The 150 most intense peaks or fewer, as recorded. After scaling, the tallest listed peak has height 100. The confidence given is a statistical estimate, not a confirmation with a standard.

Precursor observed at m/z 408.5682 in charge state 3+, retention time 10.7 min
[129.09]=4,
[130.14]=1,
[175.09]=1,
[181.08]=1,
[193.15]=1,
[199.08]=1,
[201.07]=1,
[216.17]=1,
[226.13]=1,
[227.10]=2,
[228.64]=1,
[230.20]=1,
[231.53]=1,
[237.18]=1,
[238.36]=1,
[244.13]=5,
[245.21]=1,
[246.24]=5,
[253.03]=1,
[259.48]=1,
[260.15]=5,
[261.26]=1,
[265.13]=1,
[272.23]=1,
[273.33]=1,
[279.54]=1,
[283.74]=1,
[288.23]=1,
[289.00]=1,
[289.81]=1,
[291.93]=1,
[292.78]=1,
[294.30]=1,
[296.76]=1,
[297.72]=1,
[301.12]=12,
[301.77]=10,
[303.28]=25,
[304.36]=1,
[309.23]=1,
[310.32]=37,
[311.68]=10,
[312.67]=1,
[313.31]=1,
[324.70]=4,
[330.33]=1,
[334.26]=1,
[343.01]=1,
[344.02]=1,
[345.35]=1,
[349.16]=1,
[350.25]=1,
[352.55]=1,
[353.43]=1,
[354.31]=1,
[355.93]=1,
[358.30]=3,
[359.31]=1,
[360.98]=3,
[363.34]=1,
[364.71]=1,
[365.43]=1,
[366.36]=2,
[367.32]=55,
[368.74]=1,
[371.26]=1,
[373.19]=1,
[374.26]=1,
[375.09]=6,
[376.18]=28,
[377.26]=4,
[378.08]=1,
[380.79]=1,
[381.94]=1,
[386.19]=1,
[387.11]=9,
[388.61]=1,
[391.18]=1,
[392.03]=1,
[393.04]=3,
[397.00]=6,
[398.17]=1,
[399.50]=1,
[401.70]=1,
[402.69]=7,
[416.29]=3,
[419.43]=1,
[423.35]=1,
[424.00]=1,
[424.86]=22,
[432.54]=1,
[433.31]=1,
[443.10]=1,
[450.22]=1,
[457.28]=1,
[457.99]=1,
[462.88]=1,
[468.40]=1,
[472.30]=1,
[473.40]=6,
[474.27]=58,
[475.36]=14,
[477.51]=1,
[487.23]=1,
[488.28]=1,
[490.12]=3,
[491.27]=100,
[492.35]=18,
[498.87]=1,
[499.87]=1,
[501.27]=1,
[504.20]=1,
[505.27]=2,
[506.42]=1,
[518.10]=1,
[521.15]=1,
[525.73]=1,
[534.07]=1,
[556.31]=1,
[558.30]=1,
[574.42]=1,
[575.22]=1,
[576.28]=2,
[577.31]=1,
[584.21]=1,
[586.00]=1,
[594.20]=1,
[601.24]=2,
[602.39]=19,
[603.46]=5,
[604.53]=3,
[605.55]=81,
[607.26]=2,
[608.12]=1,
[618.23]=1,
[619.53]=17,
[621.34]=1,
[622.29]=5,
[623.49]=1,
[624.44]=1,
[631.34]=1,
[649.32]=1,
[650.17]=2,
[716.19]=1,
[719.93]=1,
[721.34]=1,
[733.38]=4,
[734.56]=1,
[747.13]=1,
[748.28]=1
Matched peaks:
| m/z | ion |
|---|---|
| 246.24 | y2 2+ |
| 301.12 | b1 |
| 301.77 | b4 2+ |
| 311.68 | y3 2+ |
| 367.32 | b5 2+ |
| 376.18 | y1 |
| 377.26 | y1 isotope |
| 424.86 | b6 2+ |
| 474.27 | y2-NH3 |
| 475.36 | y2-NH3 isotope |
| 491.27 | y2 |
| 492.35 | y2 isotope |
| 602.39 | b4 |
| 603.46 | b4 isotope |
| 622.29 | y3 |
| 733.38 | b5 |
| 734.56 | b5 isotope |
Peptide call: [TMT6plex]-AMGIMDK[TMT6plex]
Probability correct: 95%
Calculated monoisotopic mass: 1222.6819 Da
Precursor mass error: +0.7 ppm
Backbone bonds with an ion: 4 of 6
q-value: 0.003

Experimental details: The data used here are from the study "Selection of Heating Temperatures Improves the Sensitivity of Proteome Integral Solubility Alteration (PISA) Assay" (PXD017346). Taxonomy: Homo sapiens. Sample details: material: cell line lysate. Protease used: trypsin. For these measurements the instrument was Orbitrap Fusion and fragmentation was done by CID. Fragments were measured at unit resolution, so match them within 0.5 m/z.